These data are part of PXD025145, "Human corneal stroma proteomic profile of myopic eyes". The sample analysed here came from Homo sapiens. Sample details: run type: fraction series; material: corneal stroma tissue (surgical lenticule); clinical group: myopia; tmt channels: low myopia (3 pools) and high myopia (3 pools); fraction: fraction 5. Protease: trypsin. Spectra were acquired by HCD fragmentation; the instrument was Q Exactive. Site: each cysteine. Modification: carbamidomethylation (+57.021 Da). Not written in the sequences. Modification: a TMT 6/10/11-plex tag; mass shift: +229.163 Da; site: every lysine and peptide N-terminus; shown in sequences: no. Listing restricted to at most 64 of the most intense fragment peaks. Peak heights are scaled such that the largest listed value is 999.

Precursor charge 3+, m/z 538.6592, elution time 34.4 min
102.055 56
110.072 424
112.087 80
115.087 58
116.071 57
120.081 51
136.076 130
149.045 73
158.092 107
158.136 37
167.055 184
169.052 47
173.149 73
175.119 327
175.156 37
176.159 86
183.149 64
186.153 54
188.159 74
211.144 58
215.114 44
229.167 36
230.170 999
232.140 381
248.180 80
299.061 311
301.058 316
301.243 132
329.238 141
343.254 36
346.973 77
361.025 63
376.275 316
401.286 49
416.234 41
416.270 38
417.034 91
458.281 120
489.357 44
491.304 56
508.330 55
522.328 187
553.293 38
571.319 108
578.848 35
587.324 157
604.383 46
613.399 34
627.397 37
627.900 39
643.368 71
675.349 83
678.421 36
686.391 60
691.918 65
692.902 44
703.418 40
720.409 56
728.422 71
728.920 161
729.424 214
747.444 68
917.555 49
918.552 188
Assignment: VEEVKPLEGR (high)
Modified residues: only the fixed ones; Precursor mass error: +0.2 ppm; Share of listed intensity explained: 43%; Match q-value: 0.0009; From protein: Neural cell adhesion molecule L1-like protein (CHL1, O00533); Organism: Homo sapiens
Annotated peaks: 102.055 [E immonium], 112.087 [R-17 immonium], 158.092 [y(1)-17], 175.119 [y(1)], 215.114 [y(2)-17], 230.170 [whole tag], 232.140 [y(2)], 301.243 [a(1)], 329.238 [b(1)], 458.281 [b(2)], 522.328 [b(5)^2+], 571.319 [y(5)], 578.848 [y(8)^2+], 587.324 [b(3)], 627.397 [b(7)^2+], 627.900 [b(7)^2+ iso1], 643.368 [y(9)^2+], 686.391 [b(4)], 691.918 [b(8)^2+]